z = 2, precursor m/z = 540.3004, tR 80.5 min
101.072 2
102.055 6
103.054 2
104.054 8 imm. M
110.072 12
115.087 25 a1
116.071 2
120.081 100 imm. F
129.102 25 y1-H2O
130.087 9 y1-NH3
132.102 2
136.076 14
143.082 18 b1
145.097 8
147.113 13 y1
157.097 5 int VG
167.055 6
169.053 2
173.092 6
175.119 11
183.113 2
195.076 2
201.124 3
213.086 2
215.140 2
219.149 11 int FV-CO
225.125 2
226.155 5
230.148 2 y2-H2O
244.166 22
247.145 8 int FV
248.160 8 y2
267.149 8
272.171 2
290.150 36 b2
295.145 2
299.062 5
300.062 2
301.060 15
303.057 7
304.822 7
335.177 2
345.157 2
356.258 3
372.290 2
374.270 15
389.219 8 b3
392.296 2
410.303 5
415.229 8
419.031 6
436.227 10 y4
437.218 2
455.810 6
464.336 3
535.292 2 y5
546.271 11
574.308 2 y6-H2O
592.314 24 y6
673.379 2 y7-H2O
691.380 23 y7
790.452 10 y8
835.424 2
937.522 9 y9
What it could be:
  [Carbamyl]-VFVVGVGMTK: almost certain
Modified residues: carbamylation on the N-terminus | Elemental formula: C49H82N12O13S | Precursor mass error: +1.6 ppm | Explained intensity: 61% | Cleavages seen: 8 of 9 | Source protein: Sterol carrier protein 2 (SCP2, P22307) | Residues: 14-23 | Protein's organism: Homo sapiens | Residues whose order the peaks leave open: G7-M8

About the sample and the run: The sample was sourced from Homo sapiens. Sample details: material: liver tissue; method: LC-MS/MS, Q Exactive HF. Protease used: trypsin. Method used for fragmentation: HCD.